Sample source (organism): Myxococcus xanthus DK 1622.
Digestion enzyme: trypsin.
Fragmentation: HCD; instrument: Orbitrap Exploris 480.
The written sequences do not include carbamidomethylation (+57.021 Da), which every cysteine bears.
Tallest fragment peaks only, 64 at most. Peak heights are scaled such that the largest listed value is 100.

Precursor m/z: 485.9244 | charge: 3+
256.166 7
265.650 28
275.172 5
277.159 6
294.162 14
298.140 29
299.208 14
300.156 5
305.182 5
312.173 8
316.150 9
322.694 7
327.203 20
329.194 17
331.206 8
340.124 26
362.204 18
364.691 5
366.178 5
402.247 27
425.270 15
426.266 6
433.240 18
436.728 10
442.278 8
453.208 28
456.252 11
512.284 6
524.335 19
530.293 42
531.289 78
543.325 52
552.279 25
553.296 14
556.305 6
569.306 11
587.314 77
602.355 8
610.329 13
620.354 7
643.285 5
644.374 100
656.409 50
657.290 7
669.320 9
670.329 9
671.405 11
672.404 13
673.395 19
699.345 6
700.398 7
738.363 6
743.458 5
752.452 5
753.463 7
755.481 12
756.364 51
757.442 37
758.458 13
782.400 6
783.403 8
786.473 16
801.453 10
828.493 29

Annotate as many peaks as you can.
y3 +TGK	305.182
y4 +G	362.204
y5 +A	433.240
y6 +P	530.293
y6^2+	265.650
y7 +G	587.314
y7^2+	294.162
y8 +I	700.398
b3 +SHD	340.124
b4 +I	453.208
b5 +V	552.279
b6 +F	699.345
b7 +G	756.364
y6-H2O	512.284
y7-H2O	569.306
b7-H2O	738.363
HDI internal	366.178

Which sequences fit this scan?
SHDIVFGIGPAGTGK [0.99]
Looks chimeric with: AAALLEAVGR/2 at m/z 485.79, with b4 327.203, y3 331.206, y4 402.247, y5 531.289, y6 644.374, y8 828.493